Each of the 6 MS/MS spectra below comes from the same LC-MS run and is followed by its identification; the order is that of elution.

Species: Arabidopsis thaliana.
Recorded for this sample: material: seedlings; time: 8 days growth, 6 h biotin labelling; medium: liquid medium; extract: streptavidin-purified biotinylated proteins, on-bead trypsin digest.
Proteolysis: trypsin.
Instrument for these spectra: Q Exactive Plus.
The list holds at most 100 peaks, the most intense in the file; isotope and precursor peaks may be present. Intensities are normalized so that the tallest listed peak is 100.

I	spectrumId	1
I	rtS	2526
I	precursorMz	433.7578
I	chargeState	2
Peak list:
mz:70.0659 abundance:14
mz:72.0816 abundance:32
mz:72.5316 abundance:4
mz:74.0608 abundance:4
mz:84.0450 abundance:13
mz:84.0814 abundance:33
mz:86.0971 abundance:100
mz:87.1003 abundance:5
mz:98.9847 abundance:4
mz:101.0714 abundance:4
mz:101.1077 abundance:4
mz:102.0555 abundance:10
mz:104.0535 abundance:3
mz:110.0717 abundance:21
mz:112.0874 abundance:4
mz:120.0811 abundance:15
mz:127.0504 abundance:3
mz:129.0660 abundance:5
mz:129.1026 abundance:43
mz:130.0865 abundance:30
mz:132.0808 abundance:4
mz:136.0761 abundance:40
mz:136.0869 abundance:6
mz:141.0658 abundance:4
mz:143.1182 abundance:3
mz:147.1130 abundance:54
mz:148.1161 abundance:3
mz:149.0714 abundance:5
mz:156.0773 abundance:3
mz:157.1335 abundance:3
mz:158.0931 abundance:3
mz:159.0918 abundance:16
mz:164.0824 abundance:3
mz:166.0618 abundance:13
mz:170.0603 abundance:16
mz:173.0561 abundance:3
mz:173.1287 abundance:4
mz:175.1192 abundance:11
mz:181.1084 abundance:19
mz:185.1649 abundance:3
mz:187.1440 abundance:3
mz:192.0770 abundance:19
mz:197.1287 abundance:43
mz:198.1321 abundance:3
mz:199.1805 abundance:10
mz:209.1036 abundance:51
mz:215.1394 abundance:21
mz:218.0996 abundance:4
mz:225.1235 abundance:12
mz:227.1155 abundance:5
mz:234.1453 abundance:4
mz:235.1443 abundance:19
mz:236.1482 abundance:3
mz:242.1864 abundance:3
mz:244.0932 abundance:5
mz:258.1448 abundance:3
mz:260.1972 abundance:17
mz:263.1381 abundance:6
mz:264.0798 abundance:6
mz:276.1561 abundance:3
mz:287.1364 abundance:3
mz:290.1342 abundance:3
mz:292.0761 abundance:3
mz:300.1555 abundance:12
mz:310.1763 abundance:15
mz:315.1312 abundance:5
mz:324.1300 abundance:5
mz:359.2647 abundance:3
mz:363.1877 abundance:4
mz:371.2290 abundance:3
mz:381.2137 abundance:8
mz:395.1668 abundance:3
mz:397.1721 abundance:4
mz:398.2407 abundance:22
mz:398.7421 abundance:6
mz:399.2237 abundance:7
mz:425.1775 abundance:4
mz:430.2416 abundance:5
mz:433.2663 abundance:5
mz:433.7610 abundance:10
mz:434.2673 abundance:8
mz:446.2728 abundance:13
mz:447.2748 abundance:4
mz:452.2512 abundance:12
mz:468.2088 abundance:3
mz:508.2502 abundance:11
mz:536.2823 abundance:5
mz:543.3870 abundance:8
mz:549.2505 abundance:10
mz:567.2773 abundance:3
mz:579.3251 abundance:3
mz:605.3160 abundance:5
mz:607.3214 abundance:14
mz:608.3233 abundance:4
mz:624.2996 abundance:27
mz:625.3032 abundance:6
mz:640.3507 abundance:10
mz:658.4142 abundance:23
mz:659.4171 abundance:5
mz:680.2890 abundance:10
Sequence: AHN[+0.9840]ALVLK (99%)
Peak identities: 147.11 -> y1, 260.20 -> y2, 359.26 -> y3, 543.39 -> y5, 658.41 -> y6, 398.24 -> y7^2+, 209.10 -> b2, 324.13 -> b3, 395.17 -> b4, 508.25 -> b5, 607.32 -> b6, 129.10 -> y1-H2O, 130.09 -> y1-NH3, 242.19 -> y2-H2O, 181.11 -> a2, 579.33 -> a6, 433.76 -> p^2+, 300.16 -> int N[+0.9840]AL, 399.22 -> int N[+0.9840]ALV, 72.08 -> imm V, 84.08 -> imm K-NH3, 86.10 -> imm L/I, 101.11 -> imm K, 110.07 -> imm H, 87.10 -> imm L/I isotope, 148.12 -> y1 isotope, 398.74 -> y7^2+ isotope, 608.32 -> b6 isotope, 659.42 -> y6 isotope

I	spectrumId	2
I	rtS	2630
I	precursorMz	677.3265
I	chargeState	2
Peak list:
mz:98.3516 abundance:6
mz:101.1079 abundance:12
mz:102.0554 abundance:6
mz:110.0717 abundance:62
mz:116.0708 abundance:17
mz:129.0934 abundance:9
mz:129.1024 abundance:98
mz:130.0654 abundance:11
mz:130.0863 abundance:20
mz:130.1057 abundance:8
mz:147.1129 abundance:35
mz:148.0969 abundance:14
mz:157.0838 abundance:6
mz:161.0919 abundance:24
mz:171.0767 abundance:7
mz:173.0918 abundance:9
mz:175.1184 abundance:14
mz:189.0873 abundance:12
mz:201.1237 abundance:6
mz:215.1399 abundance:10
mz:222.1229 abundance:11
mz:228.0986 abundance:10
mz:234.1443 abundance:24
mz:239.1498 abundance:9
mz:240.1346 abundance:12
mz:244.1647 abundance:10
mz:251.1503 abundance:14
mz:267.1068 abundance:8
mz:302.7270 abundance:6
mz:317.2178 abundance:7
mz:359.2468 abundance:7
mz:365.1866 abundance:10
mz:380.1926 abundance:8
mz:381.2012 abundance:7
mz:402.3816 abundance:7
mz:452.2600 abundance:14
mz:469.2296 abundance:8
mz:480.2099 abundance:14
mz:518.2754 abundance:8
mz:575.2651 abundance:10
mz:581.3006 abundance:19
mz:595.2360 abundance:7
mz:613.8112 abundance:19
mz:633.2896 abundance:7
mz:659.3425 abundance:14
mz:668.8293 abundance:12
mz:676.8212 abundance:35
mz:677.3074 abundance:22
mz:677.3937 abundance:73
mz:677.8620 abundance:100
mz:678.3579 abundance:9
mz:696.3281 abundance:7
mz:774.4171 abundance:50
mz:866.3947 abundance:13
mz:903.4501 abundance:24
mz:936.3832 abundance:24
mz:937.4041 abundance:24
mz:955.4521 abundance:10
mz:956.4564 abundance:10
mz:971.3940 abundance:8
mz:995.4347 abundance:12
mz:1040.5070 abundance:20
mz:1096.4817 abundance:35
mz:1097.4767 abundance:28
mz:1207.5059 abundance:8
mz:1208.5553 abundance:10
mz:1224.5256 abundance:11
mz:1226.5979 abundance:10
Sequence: KQTESLADDMSK via the M+1 peak (99%)
Peak identities: 147.11 -> y1, 234.14 -> y2, 365.19 -> y3, 480.21 -> y4, 595.24 -> y5, 866.39 -> y8, 995.43 -> y9, 1096.48 -> y10, 1224.53 -> y11, 129.10 -> y1-H2O, 130.09 -> y1-NH3, 1207.51 -> y11-NH3, 239.15 -> b2-H2O, 240.13 -> b2-NH3, 101.11 -> a1, 676.82 -> p^2+, 102.06 -> imm E, 130.11 -> y1-H2O isotope, 1097.48 -> y10 isotope

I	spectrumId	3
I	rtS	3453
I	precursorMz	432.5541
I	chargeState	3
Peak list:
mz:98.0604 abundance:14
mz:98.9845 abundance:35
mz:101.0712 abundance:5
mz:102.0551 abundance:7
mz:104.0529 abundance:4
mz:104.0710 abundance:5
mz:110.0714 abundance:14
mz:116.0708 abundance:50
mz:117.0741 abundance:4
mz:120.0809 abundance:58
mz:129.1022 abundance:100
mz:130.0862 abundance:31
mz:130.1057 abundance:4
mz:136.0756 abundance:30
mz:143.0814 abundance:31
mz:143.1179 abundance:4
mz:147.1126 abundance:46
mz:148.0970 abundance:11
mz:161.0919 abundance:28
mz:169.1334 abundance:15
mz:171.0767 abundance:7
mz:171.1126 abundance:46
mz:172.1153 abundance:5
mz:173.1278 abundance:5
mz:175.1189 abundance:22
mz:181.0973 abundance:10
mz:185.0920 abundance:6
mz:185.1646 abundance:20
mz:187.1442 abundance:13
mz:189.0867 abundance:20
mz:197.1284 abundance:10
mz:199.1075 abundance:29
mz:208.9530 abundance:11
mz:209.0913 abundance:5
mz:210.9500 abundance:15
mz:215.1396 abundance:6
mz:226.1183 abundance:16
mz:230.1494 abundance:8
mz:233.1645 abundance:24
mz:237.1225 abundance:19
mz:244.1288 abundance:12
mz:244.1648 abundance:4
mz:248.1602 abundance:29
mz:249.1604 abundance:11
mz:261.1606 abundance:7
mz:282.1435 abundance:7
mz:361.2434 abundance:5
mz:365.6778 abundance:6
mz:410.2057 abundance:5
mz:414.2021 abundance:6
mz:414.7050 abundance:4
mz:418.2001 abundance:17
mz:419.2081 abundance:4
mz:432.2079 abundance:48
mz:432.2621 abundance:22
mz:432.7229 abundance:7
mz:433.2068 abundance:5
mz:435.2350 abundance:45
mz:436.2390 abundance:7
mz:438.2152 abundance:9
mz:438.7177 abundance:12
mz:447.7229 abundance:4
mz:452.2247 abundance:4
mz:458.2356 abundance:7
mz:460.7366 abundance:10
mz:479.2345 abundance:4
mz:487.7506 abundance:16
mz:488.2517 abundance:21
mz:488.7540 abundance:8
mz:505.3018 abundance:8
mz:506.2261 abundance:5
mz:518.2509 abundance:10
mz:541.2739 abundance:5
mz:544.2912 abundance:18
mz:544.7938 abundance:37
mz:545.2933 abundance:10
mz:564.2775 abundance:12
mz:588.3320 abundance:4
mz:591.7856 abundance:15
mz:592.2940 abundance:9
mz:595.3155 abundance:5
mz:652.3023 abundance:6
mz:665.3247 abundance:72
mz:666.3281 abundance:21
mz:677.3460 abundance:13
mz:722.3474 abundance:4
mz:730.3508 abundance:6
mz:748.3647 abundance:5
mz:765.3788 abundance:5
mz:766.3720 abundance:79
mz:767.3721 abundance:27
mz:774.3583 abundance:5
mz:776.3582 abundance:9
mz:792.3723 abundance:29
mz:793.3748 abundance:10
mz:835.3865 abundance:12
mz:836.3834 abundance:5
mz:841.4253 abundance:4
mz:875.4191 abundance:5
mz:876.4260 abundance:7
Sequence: LFDKN[+0.9840]GDGSITK (99%)
Peak identities: 147.11 -> y1, 248.16 -> y2, 361.24 -> y3, 505.30 -> y5, 677.35 -> y7, 792.37 -> y8, 460.74 -> y9^2+, 518.25 -> y10^2+, 591.79 -> y11^2+, 261.16 -> b2, 129.10 -> y1-H2O, 130.09 -> y1-NH3, 230.15 -> y2-H2O, 116.07 -> y2-NH3^2+, 774.36 -> y8-H2O, 452.22 -> y9-NH3^2+, 244.13 -> b4-NH3^2+, 233.16 -> a2, 506.23 -> int FDKN[+0.9840], 120.08 -> imm F, 130.11 -> y1-H2O isotope, 793.37 -> y8 isotope

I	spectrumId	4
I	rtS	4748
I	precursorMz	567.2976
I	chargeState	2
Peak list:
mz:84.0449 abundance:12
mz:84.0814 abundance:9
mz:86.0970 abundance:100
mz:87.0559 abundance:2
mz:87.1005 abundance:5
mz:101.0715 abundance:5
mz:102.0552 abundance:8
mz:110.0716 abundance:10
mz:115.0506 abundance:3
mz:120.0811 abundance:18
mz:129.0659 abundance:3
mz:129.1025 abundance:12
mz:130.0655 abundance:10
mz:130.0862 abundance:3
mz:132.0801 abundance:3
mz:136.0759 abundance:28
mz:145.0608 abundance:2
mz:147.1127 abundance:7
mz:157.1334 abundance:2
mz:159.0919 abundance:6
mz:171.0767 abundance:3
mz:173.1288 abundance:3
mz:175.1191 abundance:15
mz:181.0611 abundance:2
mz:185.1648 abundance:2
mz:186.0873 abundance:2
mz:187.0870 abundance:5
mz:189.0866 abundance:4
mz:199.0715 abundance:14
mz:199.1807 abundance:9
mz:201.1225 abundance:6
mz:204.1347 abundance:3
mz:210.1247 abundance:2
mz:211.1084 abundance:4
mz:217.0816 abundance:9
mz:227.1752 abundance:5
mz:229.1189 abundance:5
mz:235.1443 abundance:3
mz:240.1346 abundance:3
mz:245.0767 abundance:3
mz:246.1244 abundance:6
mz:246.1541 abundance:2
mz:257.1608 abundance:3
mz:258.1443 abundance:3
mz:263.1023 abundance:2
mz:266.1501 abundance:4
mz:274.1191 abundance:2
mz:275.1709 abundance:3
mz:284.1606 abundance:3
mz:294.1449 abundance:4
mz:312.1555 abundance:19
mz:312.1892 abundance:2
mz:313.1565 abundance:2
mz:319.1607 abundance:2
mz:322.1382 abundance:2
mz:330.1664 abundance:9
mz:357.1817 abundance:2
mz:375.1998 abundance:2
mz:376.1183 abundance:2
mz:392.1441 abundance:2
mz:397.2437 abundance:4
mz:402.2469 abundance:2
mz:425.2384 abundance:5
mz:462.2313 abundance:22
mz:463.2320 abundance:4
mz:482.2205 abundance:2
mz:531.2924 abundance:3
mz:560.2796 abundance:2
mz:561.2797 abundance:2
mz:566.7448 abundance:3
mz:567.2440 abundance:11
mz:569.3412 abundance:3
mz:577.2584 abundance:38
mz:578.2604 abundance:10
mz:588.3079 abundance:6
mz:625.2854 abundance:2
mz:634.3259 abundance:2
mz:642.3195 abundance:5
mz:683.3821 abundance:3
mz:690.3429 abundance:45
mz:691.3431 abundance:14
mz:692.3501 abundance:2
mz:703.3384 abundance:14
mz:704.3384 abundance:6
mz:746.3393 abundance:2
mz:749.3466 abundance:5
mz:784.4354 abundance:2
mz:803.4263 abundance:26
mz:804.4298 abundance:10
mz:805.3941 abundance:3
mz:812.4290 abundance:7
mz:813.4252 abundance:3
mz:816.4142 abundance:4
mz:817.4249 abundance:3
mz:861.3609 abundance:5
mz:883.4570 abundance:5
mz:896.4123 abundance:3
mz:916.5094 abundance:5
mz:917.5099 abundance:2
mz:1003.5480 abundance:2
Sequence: ESLLLDSAER via the M+1 peak (99%)
Peak identities: 175.12 -> y1, 375.20 -> y3, 462.23 -> y4, 577.26 -> y5, 690.34 -> y6, 803.43 -> y7, 916.51 -> y8, 1003.55 -> y9, 217.08 -> b2, 330.17 -> b3, 199.07 -> b2-H2O, 312.16 -> b3-H2O, 425.24 -> b4-H2O, 102.06 -> a1, 189.09 -> a2, 173.13 -> int SL-CO, 199.18 -> int LL-CO, 201.12 -> int SL, 227.18 -> int LL, 229.12 -> int LD, 84.04 -> imm E-H2O, 86.10 -> imm L/I, 87.10 -> imm L/I isotope, 313.16 -> b3-H2O isotope, 463.23 -> y4 isotope, 578.26 -> y5 isotope, 691.34 -> y6 isotope, 692.35 -> y6 2nd isotope, 804.43 -> y7 isotope, 917.51 -> y8 isotope

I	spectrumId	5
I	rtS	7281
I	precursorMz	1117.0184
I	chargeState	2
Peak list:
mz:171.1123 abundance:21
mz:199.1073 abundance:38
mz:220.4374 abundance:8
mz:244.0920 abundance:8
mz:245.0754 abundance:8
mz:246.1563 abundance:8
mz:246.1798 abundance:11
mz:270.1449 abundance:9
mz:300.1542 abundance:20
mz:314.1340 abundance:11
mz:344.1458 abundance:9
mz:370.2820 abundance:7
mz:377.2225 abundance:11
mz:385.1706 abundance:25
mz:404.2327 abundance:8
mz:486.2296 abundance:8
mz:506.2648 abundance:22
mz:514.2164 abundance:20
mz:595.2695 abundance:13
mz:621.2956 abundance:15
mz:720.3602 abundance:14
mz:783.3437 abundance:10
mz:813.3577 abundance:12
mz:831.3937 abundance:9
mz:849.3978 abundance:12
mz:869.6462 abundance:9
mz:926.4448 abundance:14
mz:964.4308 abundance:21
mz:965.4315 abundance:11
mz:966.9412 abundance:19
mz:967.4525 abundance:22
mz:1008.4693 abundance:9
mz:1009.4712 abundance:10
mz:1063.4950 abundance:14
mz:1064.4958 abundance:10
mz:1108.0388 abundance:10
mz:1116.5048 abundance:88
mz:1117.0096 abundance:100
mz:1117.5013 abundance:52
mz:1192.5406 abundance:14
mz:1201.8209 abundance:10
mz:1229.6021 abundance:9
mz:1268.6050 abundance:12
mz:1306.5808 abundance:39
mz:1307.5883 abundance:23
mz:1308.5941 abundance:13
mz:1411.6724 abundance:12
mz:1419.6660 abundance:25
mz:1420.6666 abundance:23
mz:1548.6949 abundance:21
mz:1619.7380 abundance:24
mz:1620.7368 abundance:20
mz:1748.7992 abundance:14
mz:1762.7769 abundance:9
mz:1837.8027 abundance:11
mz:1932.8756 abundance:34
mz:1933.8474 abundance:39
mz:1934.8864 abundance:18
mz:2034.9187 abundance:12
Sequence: TPTPSEAEINEVDEVDEMVK via the M+1 peak (99%)
Peak identities: 246.18 -> y2, 377.22 -> y3, 506.26 -> y4, 621.30 -> y5, 720.36 -> y6, 849.40 -> y7, 964.43 -> y8, 1063.50 -> y9, 1192.54 -> y10, 1306.58 -> y11, 1419.67 -> y12, 1548.69 -> y13, 1619.74 -> y14, 1748.80 -> y15, 1932.88 -> y17, 966.94 -> y17^2+, 199.11 -> b2, 300.15 -> b3, 813.36 -> b8, 926.44 -> b9, 1268.61 -> b12, 831.39 -> y7-H2O, 1008.47 -> y18-H2O^2+, 595.27 -> b6-H2O, 1837.80 -> b17-H2O, 171.11 -> a2, 244.09 -> int NE, 245.08 -> int DE, 314.13 -> int PSE, 344.15 -> int EVD, 385.17 -> int PSEA, 514.22 -> int PSEAE, 965.43 -> y8 isotope, 1064.50 -> y9 isotope, 1307.59 -> y11 isotope, 1308.59 -> y11 2nd isotope, 1420.67 -> y12 isotope, 1620.74 -> y14 isotope

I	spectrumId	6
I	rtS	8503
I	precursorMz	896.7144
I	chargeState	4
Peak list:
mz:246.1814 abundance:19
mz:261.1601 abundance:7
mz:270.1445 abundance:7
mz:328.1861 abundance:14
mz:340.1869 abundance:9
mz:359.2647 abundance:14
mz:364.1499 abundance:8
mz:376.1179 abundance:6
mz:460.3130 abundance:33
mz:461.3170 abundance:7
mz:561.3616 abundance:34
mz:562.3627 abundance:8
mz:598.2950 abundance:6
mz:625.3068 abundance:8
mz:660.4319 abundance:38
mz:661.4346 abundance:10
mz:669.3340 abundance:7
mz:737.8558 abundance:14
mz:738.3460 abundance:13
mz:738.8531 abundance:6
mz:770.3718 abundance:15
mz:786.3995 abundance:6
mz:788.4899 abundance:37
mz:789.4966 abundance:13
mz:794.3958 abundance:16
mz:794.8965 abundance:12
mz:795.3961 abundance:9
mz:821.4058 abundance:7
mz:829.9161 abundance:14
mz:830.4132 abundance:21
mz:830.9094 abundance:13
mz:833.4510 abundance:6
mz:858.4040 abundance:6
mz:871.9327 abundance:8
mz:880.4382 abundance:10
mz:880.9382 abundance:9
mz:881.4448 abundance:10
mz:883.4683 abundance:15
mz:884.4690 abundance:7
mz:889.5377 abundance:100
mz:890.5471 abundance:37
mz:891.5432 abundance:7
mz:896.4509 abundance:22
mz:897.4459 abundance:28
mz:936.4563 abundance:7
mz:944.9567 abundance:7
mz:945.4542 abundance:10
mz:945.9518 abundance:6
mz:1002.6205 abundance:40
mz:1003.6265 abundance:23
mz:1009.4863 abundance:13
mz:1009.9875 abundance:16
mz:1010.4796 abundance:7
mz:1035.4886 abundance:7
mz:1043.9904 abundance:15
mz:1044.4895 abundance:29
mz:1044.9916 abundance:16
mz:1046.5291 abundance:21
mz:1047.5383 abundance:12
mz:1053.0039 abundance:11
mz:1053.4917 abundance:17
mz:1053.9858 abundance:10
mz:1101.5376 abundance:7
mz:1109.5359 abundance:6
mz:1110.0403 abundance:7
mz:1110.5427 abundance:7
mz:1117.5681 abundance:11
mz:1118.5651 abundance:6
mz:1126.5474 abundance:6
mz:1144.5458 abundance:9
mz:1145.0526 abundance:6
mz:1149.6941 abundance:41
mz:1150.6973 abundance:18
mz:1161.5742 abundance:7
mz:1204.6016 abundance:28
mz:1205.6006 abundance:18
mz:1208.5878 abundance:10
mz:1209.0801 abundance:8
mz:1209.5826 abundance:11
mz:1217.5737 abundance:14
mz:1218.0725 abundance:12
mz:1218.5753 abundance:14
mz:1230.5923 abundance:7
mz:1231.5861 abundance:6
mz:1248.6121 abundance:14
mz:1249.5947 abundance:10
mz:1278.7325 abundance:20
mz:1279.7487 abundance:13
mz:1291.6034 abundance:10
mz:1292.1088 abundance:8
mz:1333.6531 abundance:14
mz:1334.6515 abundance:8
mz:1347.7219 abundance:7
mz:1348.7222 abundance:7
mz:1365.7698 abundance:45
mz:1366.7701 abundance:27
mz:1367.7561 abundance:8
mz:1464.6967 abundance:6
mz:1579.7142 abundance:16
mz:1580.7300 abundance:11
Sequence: EKNSLKESSASSPELATEESISEFLTQVTTLVK via the M+1 peak (99%)
Peak identities: 246.18 -> y2, 359.26 -> y3, 460.31 -> y4, 561.36 -> y5, 660.43 -> y6, 788.49 -> y7, 889.54 -> y8, 1002.62 -> y9, 1149.69 -> y10, 1278.73 -> y11, 1365.77 -> y12, 1161.57 -> b11, 1248.61 -> b12, 737.86 -> b14^2+, 794.40 -> b15^2+, 829.92 -> b16^2+, 880.44 -> b17^2+, 944.96 -> b18^2+, 1009.49 -> b19^2+, 1053.00 -> b20^2+, 1109.54 -> b21^2+, 1217.57 -> b23^2+, 1348.72 -> y12-NH3, 1144.55 -> b11-NH3, 1230.59 -> b12-H2O, 821.41 -> b16-NH3^2+, 871.93 -> b17-NH3^2+, 936.46 -> b18-NH3^2+, 1043.99 -> b20-H2O^2+, 1044.49 -> b20-NH3^2+, 1208.59 -> b23-H2O^2+, 261.16 -> int FL, 340.19 -> int PEL, 364.15 -> int SEF, 461.32 -> y4 isotope, 562.36 -> y5 isotope, 661.43 -> y6 isotope, 789.50 -> y7 isotope, 794.90 -> b15^2+ isotope, 795.40 -> b15^2+ 2nd isotope, 830.41 -> b16^2+ isotope, 830.91 -> b16^2+ 2nd isotope, 880.94 -> b17^2+ isotope, 881.44 -> b17^2+ 2nd isotope, 890.55 -> y8 isotope, 891.54 -> y8 2nd isotope, 945.45 -> b18^2+ isotope, 945.95 -> b18^2+ 2nd isotope, 1003.63 -> y9 isotope, 1009.99 -> b19^2+ isotope, 1044.99 -> b20-NH3^2+ isotope, 1110.04 -> b21^2+ isotope, 1110.54 -> b21^2+ 2nd isotope, 1150.70 -> y10 isotope, 1209.08 -> b23-H2O^2+ isotope, 1209.58 -> b23-H2O^2+ 2nd isotope, 1218.07 -> b23^2+ isotope, 1218.58 -> b23^2+ 2nd isotope, 1231.59 -> b12-H2O isotope, 1366.77 -> y12 isotope